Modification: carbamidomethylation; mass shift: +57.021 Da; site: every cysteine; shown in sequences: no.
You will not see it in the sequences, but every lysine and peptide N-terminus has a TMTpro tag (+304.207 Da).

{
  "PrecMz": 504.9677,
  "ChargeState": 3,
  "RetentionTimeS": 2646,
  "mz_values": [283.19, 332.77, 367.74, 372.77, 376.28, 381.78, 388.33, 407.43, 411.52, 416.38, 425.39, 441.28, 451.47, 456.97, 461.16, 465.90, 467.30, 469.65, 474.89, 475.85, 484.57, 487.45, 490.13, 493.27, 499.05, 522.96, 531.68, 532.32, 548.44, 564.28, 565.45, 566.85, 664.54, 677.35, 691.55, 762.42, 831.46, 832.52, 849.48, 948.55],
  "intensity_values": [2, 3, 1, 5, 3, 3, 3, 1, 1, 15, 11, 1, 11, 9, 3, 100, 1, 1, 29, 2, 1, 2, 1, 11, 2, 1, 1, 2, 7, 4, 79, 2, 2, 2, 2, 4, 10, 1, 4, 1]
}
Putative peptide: TSPTASVNK
ID confidence: 0.99
Monoisotopic mass: 1511.8805 Da; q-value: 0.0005; Protein match: Soluble lamin-associated protein of 75 kDa (Fam169a, Q5XG69); Residues: 358-366; Observed mass: 1511.881 Da; Order taken from the database: T1-S2, P3-A5
Labelled peaks: 465.90 is b7-H2O++, 565.45 is y2+, 474.89 is b7++, 416.38 is b6-H2O++, 493.27 is b2+, 451.47 is y1+, 425.39 is b6++, 831.46 is b6-H2O+, 548.44 is y2-NH3+, 372.77 is b5-H2O++, 762.42 is b5+, 849.48 is b6+, 332.77 is y3++, 381.78 is b5++, 376.28 is y4++, 283.19 is y2++, 499.05 is parent-H2O+++, 664.54 is y3+, 832.52 is b6-H2O+ iso1, 948.55 is b7+

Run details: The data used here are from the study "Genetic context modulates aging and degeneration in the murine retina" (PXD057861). The origin of the sample is Mus musculus. Sample conditions: material: retina; mixed conditions: nine mouse strains at 4, 12 and 18 months, both sexes, plus pooled carrier channel. For digestion, trypsin was used. Peptides were fragmented with CID and the spectra were recorded on Orbitrap Eclipse. Expect fragment mass errors of up to 0.5 m/z.